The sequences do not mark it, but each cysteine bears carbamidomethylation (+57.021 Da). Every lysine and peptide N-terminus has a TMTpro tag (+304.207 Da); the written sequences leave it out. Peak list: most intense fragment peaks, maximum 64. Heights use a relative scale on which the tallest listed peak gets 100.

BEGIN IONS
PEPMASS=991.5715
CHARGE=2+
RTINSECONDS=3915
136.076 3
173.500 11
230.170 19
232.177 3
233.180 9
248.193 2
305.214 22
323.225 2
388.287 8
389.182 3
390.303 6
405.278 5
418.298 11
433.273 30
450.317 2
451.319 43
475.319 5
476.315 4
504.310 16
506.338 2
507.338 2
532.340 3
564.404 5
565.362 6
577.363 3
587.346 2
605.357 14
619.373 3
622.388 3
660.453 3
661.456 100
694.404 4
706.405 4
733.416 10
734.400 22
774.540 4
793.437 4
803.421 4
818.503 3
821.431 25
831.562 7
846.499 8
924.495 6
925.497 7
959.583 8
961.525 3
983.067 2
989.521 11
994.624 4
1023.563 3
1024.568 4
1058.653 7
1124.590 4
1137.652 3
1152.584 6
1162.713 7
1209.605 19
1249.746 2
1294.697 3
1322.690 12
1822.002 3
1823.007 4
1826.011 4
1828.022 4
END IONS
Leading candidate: LGGSNILVTEENK
Conf.: 0.99
Modifications: only the fixed ones
Elemental formula: C74[13C]14H150N18[15N]4O28
Calculated monoisotopic mass: 1981.1341 Da
Precursor mass error: -2.9 ppm
Bonds covered: 11 of 12
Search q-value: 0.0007
Protein match: NEDD4-like E3 ubiquitin-protein ligase WWP1 (Wwp1, F7FIK1)
Location: 787-799
Species: Rattus norvegicus
Matched peaks: 305.214 [intact tag]; 390.303 [a1]; 418.298 [b1]; 451.319 [y1]; 475.319 [b2]; 532.340 [b3]; 565.362 [y2]; 619.373 [b4]; 694.404 [y3]; 733.416 [b5]; 818.503 [a6]; 846.499 [b6]; 924.495 [y5]; 925.497 [y5+i]; 959.583 [b7]; 983.067 [p-NH3(2+)]; 1023.563 [y6]; 1058.653 [b8]
Further peaks fit a co-eluting peptide: QATESPAYGIPLK (2+, m/z 992.07): 504.310 [b2]; 564.404 [y2]; 605.357 [b3]; 661.456 [y3]; 734.400 [b4]; 774.540 [y4]; 821.431 [b5]; 831.562 [y5]; 989.521 [b7]; 994.624 [y6]; 1152.584 [b8]; 1162.713 [y8]; 1209.605 [b9]; 1249.746 [y9]; 1322.690 [b10]

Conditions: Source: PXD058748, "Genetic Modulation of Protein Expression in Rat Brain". The sample material stems from Rattus norvegicus. Experimental condition: material: whole brain. Enzyme: trypsin. Which instrument and fragmentation? Orbitrap Fusion and HCD.